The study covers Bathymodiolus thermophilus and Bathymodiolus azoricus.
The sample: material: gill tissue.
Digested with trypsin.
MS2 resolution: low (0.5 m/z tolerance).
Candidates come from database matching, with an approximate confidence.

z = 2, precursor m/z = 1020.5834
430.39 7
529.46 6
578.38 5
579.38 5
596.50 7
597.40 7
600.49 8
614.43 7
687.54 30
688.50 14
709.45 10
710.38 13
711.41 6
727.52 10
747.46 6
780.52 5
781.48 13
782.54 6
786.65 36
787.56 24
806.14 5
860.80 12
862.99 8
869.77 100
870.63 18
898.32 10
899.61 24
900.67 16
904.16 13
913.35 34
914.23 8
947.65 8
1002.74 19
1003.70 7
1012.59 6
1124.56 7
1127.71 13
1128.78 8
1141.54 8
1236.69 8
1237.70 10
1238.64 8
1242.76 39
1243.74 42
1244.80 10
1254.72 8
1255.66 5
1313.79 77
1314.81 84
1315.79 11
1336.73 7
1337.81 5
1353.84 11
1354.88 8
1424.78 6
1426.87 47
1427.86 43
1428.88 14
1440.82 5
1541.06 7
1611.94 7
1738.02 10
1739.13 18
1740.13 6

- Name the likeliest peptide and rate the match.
  NTSPTLLADDLIVSAVLAVK [secure]

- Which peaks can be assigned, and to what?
  y4 430.39, y5 529.46, y6 600.49, y7 687.54, y8 786.65, y9 899.61, y11 1127.71, y12 1242.76, y13 1313.79, y14 1426.87, y17 1738.02, y17^2 869.77, b6 614.43, b7 727.52, b11 1141.54, b12 1254.72, b13 1353.84, b14 1440.82, y18-H2O^2 904.16, b6-NH3 597.40, b7-H2O 709.45, b7-NH3 710.38, b8-H2O 780.52, b8-NH3 781.48, b11-NH3 1124.56, b12-H2O 1236.69, b12-NH3 1237.70, b13-NH3 1336.73, b9 or y18^2 913.35, y7+i 688.50, b7-NH3+i 711.41, b8-NH3+i 782.54, y9+i 900.67, y11+i 1128.78, b12-NH3+i 1238.64, b12+i 1255.66, b13-NH3+i 1337.81, b13+i 1354.88, y14+i 1427.86

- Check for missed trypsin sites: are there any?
  Missed cleavages: none.

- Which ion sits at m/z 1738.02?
  The peak at m/z 1738.02 is assigned to y17, which represents the last 17 residues (PTLLADDLIVSAVLAVK), charge 1+.

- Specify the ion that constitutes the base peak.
  m/z 869.77 = y17^2; the last 17 residues (PTLLADDLIVSAVLAVK), charge 2+.

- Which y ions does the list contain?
  y4, y5, y6, y7, y8, y9, y11, y12, y13, y14 and y17.